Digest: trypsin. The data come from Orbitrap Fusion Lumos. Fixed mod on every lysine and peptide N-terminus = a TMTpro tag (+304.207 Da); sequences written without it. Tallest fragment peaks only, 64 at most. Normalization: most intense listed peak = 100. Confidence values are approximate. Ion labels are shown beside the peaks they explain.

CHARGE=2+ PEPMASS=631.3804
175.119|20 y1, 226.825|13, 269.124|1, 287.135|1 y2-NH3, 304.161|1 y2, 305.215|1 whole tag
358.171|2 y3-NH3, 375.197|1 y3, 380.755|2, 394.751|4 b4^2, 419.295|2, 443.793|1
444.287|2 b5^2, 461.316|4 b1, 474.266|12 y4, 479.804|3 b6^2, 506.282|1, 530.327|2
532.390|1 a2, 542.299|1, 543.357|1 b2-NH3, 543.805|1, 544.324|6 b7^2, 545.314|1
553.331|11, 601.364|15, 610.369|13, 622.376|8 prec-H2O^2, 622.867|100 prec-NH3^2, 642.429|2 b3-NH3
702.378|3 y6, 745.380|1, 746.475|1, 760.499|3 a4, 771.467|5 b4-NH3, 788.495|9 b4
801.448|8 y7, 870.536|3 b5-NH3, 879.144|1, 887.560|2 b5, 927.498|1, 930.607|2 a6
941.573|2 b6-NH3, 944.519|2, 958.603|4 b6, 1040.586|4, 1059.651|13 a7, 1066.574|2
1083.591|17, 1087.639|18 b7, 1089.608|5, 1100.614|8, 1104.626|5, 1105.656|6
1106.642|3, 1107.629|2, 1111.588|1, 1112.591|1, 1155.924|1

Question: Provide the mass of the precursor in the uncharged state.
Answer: Computed: 1260.746 Da. Method: (m/z − 1.00728) × 2.

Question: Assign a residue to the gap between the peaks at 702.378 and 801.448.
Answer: They sit 99.070 apart, and that matches valine (V) (residue mass 99.068).

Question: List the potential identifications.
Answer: RVVEVAER, almost certain

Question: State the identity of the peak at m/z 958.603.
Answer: The ion b6 accounts for m/z 958.603: the first 6 residues (RVVEVA), charge 1+.